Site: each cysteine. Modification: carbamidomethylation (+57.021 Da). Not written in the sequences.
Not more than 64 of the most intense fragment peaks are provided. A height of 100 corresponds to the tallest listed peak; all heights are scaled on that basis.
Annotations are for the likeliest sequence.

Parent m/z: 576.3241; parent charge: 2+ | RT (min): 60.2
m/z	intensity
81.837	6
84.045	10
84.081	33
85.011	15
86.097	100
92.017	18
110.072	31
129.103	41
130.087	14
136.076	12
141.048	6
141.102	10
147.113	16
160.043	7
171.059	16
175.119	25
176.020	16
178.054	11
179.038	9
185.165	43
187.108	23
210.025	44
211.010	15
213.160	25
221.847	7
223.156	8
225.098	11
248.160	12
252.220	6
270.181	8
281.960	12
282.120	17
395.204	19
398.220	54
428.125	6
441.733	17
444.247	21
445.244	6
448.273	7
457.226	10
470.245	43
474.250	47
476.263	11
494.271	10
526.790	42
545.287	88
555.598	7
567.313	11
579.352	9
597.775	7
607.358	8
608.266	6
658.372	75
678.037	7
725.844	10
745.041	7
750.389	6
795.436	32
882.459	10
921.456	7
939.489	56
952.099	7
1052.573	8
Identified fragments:
mz,ion
86.10,imm(L/I)
110.07,imm(H)
175.12,y1
185.17,a2
213.16,b2
225.10,int. SH
270.18,b3
282.12,int. GSH
395.20,int. LGSH
398.22,y7(2+)
441.73,y8(2+)
457.23,y4-17
470.25,y9(2+)
474.25,y4
476.26,b5-18
494.27,b5
526.79,y10(2+)
545.29,y5
567.31,parent-18(2+)
607.36,b6
658.37,y6
795.44,y7
882.46,y8
921.46,y9-18
939.49,y9
1052.57,y10
Peptide: VLGSHLAPMAR, 0.99
Theoretical neutral mass: 1150.6281 Da
Share of listed intensity explained: 63%
Backbone bonds with an ion: 8 of 10
Precursor neutral mass: 1150.634 Da

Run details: Organisms in this study: Leishmania tarentolae and Trypanosoma cruzi cruzi. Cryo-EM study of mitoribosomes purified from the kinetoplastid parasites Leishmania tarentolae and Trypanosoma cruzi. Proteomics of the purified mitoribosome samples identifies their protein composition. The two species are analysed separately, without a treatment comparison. Enzyme used for proteolysis: trypsin. MS instrument: Q Exactive.